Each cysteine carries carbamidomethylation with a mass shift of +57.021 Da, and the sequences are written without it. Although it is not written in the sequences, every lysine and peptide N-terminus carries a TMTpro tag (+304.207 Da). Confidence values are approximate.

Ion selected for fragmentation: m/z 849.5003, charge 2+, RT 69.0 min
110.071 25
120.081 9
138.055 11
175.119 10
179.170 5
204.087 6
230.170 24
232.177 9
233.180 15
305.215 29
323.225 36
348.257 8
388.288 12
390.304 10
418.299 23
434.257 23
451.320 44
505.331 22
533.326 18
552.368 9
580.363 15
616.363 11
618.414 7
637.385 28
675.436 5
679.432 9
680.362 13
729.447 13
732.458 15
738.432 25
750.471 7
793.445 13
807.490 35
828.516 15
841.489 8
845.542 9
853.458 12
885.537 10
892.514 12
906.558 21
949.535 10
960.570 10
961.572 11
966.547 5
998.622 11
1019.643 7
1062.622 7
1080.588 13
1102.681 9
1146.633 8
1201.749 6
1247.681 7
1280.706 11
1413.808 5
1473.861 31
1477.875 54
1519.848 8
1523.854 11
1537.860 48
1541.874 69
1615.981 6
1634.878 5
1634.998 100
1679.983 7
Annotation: tag ion = 305.215, a1 = 390.304, b1 = 418.299, y1 = 451.320, b2 = 505.331, y2 = 552.368, b3 = 618.414, b4 = 732.458, y4 = 738.432, b5-NH3 = 828.516, b5 = 845.542, y5 = 853.458, b6 = 960.570, b6 13C = 961.572, y6 = 966.547, y7 = 1080.588, b8 = 1146.633, b9 = 1247.681, y9 = 1280.706
Proposed sequence: LSINIDGETK
Conf.: confident
Alternative assignments: none found
PTMs: only the fixed ones
Molecular formula: C62[13C]14H130N14[15N]4O24
Monoisotopic mass: 1696.9856 Da
Mass error: +0.2 ppm
Bond coverage: 8 of 9
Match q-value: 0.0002
Precursor neutral mass: 1696.986 Da

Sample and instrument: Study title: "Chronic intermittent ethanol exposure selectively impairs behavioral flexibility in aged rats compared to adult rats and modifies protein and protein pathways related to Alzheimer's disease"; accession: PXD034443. Organism of origin: Rattus norvegicus. Conditions of this sample: material: hippocampus; time: aged (70 weeks old at start); tmt mix: ethanol gavage and water gavage rats; fraction: 6. Digestion enzyme: trypsin. Instrument for these spectra: Q Exactive HF.